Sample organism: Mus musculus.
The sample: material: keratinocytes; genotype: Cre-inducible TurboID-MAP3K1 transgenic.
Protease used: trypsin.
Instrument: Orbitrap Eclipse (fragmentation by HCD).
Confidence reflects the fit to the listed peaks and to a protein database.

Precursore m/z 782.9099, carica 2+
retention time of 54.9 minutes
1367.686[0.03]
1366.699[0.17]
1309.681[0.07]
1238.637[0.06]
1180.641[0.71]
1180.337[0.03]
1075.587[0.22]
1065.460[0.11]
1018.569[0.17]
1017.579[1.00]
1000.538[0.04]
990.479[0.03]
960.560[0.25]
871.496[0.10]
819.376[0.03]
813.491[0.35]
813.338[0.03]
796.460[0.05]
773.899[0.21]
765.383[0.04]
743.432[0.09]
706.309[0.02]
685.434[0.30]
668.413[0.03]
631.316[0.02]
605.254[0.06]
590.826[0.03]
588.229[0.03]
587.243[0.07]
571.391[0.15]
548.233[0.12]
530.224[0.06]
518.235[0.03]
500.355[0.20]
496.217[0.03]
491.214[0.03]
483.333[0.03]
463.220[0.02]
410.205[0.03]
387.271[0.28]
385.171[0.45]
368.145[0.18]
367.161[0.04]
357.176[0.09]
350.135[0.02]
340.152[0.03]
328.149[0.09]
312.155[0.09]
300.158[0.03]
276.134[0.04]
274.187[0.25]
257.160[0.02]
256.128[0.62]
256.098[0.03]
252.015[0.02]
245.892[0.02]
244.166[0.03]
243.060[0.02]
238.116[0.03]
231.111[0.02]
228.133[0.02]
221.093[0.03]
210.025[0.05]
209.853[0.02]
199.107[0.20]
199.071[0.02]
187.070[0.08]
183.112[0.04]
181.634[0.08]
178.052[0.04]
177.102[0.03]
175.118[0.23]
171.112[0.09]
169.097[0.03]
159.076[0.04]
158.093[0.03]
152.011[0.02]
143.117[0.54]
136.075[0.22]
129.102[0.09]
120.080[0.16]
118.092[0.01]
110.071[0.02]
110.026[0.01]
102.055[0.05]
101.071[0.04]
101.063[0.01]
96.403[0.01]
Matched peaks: y1-NH3 at 158.093, b1 at 159.076, y1 at 175.118, a2 at 228.133, b2-H2O at 238.116, b2 at 256.128, b4-CH4SO at 410.205, y4 at 500.355, precursor-H2O 2+ at 773.899, y7-NH3 at 813.491, b10 at 1065.460, y11 at 1238.637, y12 at 1309.681
Peptide call: [+57.0215]-TPAM[+15.9949]SSSSSRVLLR - 35%; alternatively another sequence or form - 65%